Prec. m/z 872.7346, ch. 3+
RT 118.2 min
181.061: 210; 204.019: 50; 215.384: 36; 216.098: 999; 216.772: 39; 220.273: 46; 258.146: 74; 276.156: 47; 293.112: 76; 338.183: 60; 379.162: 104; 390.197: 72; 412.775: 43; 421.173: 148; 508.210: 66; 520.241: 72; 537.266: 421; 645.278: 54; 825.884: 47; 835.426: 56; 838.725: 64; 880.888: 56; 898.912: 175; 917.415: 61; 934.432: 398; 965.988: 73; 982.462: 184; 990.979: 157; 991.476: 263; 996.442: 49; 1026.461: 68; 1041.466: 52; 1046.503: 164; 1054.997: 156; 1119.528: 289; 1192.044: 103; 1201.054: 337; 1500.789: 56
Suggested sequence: SQYEQLAEQNRKDAEAW[Dioxidation]FNEK [0.80]
Measured neutral mass: 2615.182 Da
Ions assigned: 276.156 y2 +EK | 390.197 y3 +N | 537.266 y4 +F | 1026.461 y8 | 898.912 y14++ | 934.432 y15++ +A | 990.979 y16++ +L | 1054.997 y17++ +Q | 1119.528 y18++ +E | 1201.054 y19++ +Y | 216.098 b2 +SQ | 379.162 b3 +Y | 508.210 b4 +E | 258.146 y2-H2O | 520.241 y4-NH3 | 825.884 y13-NH3++ | 982.462 y16-NH3++ | 1046.503 y17-NH3++ | 1192.044 y19-H2O++ | 293.112 internal-YE | 421.173 internal-QYE | 991.476 y16++ isotope

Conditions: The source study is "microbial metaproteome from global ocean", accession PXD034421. Sampled organism(s): Escherichia coli. The sample: material: seawater plankton. The proteins were cleaved with trypsin. Recorded on Q Exactive.